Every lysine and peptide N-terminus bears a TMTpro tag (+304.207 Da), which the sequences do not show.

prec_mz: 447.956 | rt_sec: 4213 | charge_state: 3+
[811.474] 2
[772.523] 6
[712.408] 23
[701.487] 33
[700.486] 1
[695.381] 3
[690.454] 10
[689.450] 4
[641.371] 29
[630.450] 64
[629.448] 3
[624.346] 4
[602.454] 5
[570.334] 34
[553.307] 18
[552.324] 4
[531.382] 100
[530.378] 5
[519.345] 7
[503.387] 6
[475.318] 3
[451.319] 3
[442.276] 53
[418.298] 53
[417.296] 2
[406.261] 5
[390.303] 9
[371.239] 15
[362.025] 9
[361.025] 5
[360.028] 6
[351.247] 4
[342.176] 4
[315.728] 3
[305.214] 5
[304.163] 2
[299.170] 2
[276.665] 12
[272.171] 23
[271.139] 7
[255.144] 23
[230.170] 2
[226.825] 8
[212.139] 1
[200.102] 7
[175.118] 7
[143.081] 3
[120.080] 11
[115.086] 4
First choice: LLVAAQAVPR
Estimated confidence: 0.99
Modified residues: only the fixed ones
Molecular formula: C55[13C]7H109N15[15N]2O15
Share of listed intensity explained: 83%
Bond coverage: 9 of 9
Order taken from the database: none
Ion assignments:
m/z 115.086: int. AA-CO
m/z 143.081: int. AA
m/z 175.118: y1
m/z 200.102: int. AQ
m/z 255.144: y2-NH3
m/z 271.139: int. AAQ
m/z 272.171: y2
m/z 299.170: int. QAV
m/z 305.214: whole tag
m/z 342.176: int. AAQA
m/z 371.239: y3
m/z 390.303: a1
m/z 418.298: b1
m/z 442.276: y4
m/z 503.387: a2
m/z 531.382: b2
m/z 553.307: y5-NH3
m/z 570.334: y5
m/z 602.454: a3
m/z 624.346: y6-NH3
m/z 630.450: b3
m/z 641.371: y6
m/z 695.381: y7-NH3
m/z 701.487: b4
m/z 712.408: y7
m/z 772.523: b5
m/z 811.474: y8

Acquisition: Digestion enzyme: trypsin. The instrument was Orbitrap Fusion Lumos.